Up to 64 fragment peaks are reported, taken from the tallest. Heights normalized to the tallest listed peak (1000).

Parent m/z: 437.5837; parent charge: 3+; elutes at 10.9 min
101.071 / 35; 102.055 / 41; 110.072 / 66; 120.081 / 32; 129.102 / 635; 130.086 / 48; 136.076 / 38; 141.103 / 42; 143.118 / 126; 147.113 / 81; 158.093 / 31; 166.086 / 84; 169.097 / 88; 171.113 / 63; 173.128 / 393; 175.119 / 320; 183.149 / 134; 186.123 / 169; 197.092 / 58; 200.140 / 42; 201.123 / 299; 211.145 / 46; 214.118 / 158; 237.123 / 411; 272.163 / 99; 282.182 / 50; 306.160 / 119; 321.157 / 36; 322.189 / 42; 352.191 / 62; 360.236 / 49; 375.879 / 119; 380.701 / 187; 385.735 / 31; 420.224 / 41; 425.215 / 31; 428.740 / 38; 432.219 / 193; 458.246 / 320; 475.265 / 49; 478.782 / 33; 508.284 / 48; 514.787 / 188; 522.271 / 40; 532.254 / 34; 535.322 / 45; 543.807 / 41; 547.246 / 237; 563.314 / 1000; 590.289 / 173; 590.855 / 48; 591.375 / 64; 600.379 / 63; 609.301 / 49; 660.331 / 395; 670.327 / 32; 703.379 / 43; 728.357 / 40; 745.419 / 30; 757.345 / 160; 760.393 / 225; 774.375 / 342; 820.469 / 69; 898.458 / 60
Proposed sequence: GKPIAVGRPEMR
Assignment confidence: 0.99
PTMs: none | Chemical formula: C56H99N19O15S | Calculated monoisotopic mass: 1309.7289 Da | Precursor error: +0.3 ppm | Bonds covered: 6 of 11 | Protein match: DNA polymerase IV (dinB, B2UKN1) | Protein positions: 28-39 | Species: Akkermansia muciniphila | Order taken from the database: G1-K2, A5-R8, P9-E10
Peak annotations: 102.06 -> imm(E), 158.09 -> y1-NH3, 169.10 -> b2-NH3, 175.12 -> y1, 186.12 -> b2, 282.18 -> int. PIA, 306.16 -> y2, 375.88 -> y10 3+, 458.25 -> y8 2+, 514.79 -> y9 2+, 532.25 -> y4, 563.31 -> y10 2+, 728.36 -> y6-NH3, 898.46 -> y8-NH3
Probably co-isolated: VNLDQER (2+, m/z 437.23): 214.12 -> b2, 432.22 -> y3, 547.25 -> y4, 660.33 -> y5, 774.38 -> y6

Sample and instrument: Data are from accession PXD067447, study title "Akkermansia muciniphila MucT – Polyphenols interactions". Organism(s): Akkermansia muciniphila ATCC BAA-835. Sample conditions: strain: MucT (ATCC BAA-835); material: cells; medium: basal medium; treatment: vehicle control; time: 12 h. The protease used was trypsin. Acquisition details: instrument Orbitrap Exploris 480, fragmentation HCD.